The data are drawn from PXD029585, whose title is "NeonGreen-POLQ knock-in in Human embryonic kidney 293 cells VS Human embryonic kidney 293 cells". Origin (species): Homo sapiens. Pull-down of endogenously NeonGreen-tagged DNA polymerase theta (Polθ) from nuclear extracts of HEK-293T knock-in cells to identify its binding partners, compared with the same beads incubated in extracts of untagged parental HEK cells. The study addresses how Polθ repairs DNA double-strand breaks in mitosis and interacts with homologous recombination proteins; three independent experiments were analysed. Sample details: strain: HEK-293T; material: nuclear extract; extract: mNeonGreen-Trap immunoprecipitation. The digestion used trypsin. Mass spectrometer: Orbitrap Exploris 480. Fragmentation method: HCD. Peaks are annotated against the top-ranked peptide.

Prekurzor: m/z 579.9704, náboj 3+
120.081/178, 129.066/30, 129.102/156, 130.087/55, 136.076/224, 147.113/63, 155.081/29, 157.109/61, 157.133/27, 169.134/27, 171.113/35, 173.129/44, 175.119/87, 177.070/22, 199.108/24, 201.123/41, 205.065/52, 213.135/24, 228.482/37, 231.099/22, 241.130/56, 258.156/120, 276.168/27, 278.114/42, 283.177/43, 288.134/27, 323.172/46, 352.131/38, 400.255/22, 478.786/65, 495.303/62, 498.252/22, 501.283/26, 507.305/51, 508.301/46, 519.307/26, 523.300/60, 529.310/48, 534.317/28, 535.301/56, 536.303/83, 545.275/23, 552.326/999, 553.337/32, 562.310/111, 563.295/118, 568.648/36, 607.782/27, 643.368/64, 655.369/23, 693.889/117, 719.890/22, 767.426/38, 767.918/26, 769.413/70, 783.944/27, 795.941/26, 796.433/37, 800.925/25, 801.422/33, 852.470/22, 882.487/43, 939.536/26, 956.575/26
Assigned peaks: y1 +R = 175.119, y9 = 956.575, y9++ = 478.786, y10++ +T = 529.310, y12++ +EV = 643.368, y13++ +T = 693.889, y14++ +F = 767.426, y15++ +G = 795.941, b2 +M[Oxidation]G = 205.065, b3 +F = 352.131, y1-H2O = 157.109, y9-NH3 = 939.536, b3-CH4SO = 288.134, a2 = 177.070, immonium F = 120.081
Possible sequences:
1. M[Oxidation]GFTEVTPVTGASLRR [90%]
Mods: oxidation on M1 | Molecular formula: C74H124N22O24S | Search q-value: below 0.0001 | Protein: Double-stranded RNA-specific adenosine deaminase (ADAR, P55265) | Position in protein: 802-817 | Species: Homo sapiens | Precursor neutral mass: 1736.889 Da | Order taken from the database: E5-V6, P8-R15